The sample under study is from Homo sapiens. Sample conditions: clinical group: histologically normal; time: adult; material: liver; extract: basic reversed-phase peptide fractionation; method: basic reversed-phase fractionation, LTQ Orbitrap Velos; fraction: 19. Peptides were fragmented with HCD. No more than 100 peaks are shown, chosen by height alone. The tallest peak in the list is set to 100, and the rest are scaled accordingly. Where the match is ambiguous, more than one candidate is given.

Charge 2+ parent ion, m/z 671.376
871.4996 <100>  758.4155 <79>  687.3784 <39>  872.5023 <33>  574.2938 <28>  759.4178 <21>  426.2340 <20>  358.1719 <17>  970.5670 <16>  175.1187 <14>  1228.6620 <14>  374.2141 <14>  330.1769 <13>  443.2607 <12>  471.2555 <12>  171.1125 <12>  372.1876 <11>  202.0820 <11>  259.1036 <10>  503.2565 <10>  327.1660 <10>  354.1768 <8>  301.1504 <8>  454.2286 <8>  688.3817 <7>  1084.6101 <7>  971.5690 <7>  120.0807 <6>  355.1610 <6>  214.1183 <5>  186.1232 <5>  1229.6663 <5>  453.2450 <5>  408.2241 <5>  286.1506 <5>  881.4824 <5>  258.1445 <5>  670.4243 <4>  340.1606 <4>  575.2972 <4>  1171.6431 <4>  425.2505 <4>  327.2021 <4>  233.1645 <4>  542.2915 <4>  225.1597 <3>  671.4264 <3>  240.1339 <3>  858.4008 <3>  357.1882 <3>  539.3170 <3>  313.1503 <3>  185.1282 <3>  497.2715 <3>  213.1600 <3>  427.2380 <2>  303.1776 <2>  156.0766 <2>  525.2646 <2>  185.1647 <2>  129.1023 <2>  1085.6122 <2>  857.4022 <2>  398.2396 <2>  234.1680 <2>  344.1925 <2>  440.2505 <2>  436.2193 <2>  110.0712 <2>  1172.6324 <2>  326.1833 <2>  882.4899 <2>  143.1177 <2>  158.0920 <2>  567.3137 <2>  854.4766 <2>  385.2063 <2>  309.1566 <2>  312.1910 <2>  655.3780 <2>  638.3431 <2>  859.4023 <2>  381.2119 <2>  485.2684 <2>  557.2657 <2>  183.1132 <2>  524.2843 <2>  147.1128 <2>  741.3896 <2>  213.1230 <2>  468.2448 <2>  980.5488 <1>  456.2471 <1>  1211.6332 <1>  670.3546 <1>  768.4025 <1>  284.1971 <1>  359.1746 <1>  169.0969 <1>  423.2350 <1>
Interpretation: IGSNVLALAEAQR (0.99)
Elemental formula: C57H100N18O19 | Explained intensity: 80% | Backbone bonds with an ion: 12 of 12 | Protein: Glycerate kinase (GLYCTK, Q8IVS8) | Species: Homo sapiens | Observed mass: 1340.737 Da
Peak assignments:
  143.1177 a2
  158.0920 y1-NH3
  171.1125 b2
  175.1187 y1
  185.1282 internal LA
  185.1647 internal VL-CO
  186.1232 internal NV-CO
  202.0820 internal SN
  213.1600 internal VL
  214.1183 internal NV
  240.1339 b3-H2O
  258.1445 b3
  259.1036 internal GSN
  284.1971 internal VLA
  286.1506 y2-NH3
  301.1504 internal SNV
  303.1776 y2
  327.2021 internal NVL
  344.1925 y6++
  354.1768 b4-H2O
  355.1610 b4-NH3
  357.1882 y3-NH3
  358.1719 internal GSNV
  359.1746 internal GSNV isotope
  372.1876 b4
  374.2141 y3
  385.2063 internal ALAE
  398.2396 internal NVLA
  443.2607 a5
  453.2450 b5-H2O
  454.2286 b5-NH3
  471.2555 b5
  503.2565 y4
  557.2657 y5-NH3
  567.3137 b6-NH3
  574.2938 y5
  575.2972 y5 isotope
  655.3780 b7
  687.3784 y6
  688.3817 y6 isotope
  741.3896 y7-NH3
  758.4155 y7
  759.4178 y7 isotope
  854.4766 y8-NH3
  871.4996 y8
  872.5023 y8 isotope
  970.5670 y9
  971.5690 y9 isotope
  1084.6101 y10
  1085.6122 y10 isotope
  1171.6431 y11
  1211.6332 y12-NH3
  1228.6620 y12
  1229.6663 y12 isotope